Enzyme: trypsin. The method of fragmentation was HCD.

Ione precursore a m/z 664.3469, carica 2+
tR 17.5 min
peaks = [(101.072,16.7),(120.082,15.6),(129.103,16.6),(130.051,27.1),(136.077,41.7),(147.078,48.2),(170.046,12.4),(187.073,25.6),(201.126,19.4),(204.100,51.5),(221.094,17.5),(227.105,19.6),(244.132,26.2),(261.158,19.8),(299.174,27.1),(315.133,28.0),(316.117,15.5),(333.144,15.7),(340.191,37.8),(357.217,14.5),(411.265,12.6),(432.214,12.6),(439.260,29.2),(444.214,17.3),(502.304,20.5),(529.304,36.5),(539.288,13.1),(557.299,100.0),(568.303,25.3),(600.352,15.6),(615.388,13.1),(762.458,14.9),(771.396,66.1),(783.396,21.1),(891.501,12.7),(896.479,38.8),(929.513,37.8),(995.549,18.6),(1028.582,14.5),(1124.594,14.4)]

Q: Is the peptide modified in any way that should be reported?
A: No reportable modification.

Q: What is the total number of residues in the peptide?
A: The peptide has 12 residues.

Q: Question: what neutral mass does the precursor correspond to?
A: 1326.679 Da, found by subtracting 1.00728 from the m/z and multiplying the difference by 2.

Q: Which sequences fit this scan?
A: KDEAIPELVEGQ
Confidence in the match: near certain, 99%

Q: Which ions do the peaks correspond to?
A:
557.30  b5
771.40  y7
204.10  y2
147.08  y1
896.48  b8
340.19  internal IPE
529.30  a5
439.26  internal PELV
315.13  y3-H2O
130.05  y1-NH3
244.13  b2
187.07  y2-NH3
568.30  internal PELVE
783.40  b7
227.11  b2-NH3
995.55  b9
444.21  b4
101.07  imm(Q)
333.14  y3
316.12  y3-NH3
1124.59  b10
539.29  b5-H2O
432.21  y4

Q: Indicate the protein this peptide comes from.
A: Nascent polypeptide-associated complex subunit beta-1 (EGD1, Q02642), residues 139 to 150.

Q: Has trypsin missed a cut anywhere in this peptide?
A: The peptide has 1, after K1.

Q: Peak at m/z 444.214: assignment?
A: At m/z 444.214 the ion is b4, which denotes the first 4 residues (KDEA), charge 1+.